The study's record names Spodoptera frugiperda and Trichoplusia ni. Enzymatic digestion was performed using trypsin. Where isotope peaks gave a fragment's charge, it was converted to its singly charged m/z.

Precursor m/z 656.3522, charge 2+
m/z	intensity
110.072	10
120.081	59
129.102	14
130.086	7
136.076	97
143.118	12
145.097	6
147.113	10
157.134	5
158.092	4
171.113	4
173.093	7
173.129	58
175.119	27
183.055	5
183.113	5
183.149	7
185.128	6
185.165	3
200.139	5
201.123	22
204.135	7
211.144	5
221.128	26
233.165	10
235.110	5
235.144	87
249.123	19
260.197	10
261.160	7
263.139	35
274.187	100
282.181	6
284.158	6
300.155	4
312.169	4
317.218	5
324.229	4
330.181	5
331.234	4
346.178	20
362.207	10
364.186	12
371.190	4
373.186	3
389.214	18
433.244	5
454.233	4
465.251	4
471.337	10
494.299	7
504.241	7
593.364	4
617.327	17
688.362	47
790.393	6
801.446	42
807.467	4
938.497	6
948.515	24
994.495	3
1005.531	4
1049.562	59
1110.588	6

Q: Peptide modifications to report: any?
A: Negative.

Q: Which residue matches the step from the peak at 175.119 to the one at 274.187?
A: Measured gap 99.068 versus residue mass 99.068: a match to valine (V).

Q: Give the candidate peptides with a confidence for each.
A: YVTFLALDDVR
Conf.: 0.99
Also possible: n/a

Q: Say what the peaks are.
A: 274.187: y2, 136.076: immonium Y, 235.144: a2, 120.081: immonium F, 1049.562: y9, 173.129: VT-28 internal, 688.362: y6, 801.446: y7, 263.139: b2, 175.119: y1, 221.128: TF-28 internal, 948.515: y8, 201.123: VT internal, 346.178: b3-18, 249.123: TF internal, 389.214: y3, 617.327: y5, 364.186: b3, 233.165: FL-28 internal, 362.207: TFL internal, 261.160: FL internal, 504.241: y4, 185.128: LA internal, 157.134: LA-28 internal, 433.244: TFLA internal, 183.113: VT-18 internal, 300.155: ALD internal, 158.092: y1-17

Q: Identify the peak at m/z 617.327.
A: For m/z 617.327, the assignment is y5: the last 5 residues (LDDVR), charge 1+.

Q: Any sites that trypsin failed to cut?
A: None present.

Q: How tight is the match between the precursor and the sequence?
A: The calculated m/z is 656.3508, so the error is +2.1 ppm.

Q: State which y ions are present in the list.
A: y1, y2, y3, y4, y5, y6, y7, y8 and y9.